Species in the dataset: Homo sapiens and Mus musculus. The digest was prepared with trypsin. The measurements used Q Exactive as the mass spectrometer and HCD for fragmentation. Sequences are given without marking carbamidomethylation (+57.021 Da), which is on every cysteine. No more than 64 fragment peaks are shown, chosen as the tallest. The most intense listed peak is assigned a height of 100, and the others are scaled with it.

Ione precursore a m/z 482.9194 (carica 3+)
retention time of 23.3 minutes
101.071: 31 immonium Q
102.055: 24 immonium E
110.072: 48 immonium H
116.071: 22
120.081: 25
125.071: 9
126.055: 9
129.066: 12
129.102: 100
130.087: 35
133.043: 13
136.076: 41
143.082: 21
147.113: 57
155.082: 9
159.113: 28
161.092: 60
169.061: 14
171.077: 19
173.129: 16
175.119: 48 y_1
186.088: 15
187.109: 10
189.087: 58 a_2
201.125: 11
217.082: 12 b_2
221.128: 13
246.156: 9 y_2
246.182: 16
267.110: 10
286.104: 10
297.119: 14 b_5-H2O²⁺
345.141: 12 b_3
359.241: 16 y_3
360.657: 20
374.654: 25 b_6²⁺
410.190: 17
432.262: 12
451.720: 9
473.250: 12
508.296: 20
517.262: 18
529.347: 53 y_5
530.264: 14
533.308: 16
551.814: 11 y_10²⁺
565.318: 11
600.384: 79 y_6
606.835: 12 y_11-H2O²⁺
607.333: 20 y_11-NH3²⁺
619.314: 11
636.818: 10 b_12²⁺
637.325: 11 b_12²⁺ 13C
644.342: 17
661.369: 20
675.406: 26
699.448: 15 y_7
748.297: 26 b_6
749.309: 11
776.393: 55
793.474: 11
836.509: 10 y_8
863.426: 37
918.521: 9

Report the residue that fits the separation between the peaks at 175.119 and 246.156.
The observed gap, 71.037, agrees with the residue mass of alanine (A), 71.037.

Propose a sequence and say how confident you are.
SEQHEHVAGLLAR, 0.99

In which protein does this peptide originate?
Death-associated protein kinase 1 (DAPK1, P53355, Homo sapiens), residues 652 to 664.

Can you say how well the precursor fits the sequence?
Calculation gives m/z 482.9198, hence an error of -0.8 ppm.